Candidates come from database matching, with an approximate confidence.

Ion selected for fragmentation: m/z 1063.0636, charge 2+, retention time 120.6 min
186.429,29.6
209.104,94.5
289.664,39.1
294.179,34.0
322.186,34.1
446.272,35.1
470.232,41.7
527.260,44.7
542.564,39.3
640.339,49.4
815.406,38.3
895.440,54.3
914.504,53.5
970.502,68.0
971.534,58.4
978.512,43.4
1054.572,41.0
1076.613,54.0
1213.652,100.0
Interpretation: HAIQWLYPYSILLGHEGK
Reliability: high
Close rivals: nothing close
Modified residues: none; Monoisotopic mass: 2124.1156 Da; Intensity explained: 44%; Bonds covered: 6 of 17; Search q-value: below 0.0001; Protein match: von Willebrand factor A domain-containing protein 8 (VWA8, A3KMH1); Protein positions: 335-352; Stretches of unproven order: H1-A2, Q4-Y7, P8-L12, H15-K18
Fragment assignments: b2 209.104, b3 322.186, y4 470.232, y5 527.260, y6 640.339, b7-NH3 895.440, y11 1213.652

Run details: Material from Homo sapiens was analysed. Sample conditions: material: retinal pigment epithelium, organelle-enriched fraction; clinical group: early AMD (Minnesota Grading System stage 2). Enzyme: trypsin. Data acquired on Orbitrap Fusion Lumos.